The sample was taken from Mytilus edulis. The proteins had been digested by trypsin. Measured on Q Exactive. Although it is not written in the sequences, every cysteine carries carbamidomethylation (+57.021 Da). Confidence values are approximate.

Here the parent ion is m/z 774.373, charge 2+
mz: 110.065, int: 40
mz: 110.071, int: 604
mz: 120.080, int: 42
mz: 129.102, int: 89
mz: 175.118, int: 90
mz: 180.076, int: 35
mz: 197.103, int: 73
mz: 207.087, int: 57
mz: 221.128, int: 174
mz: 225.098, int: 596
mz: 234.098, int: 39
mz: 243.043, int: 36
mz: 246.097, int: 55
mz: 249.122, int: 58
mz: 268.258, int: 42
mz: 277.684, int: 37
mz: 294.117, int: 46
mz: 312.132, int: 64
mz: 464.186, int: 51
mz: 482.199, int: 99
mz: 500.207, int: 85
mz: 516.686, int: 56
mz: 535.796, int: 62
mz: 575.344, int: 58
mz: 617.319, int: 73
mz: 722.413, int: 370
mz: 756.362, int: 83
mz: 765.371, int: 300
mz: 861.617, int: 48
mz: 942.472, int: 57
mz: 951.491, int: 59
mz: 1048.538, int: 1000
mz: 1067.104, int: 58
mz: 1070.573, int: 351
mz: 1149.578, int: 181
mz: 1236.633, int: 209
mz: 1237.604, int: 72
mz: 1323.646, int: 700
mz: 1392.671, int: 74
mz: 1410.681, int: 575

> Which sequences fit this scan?
HSSSTPNDFTLSVR
Est. probability: 99%
Next best: none

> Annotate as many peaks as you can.
110.071 imm(H); 120.080 imm(F); 175.118 y1; 197.103 a2; 207.087 b2-H2O; 221.128 FT-CO internal; 225.098 b2; 249.122 FT internal; 294.117 b3-H2O; 312.132 b3; 482.199 b5-H2O; 500.207 b5; 575.344 y5; 722.413 y6; 765.371 parent-H2O^2; 951.491 y8; 1048.538 y9; 1149.578 y10; 1236.633 y11; 1323.646 y12; 1392.671 y13-H2O; 1410.681 y13

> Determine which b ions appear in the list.
b2, b3 and b5.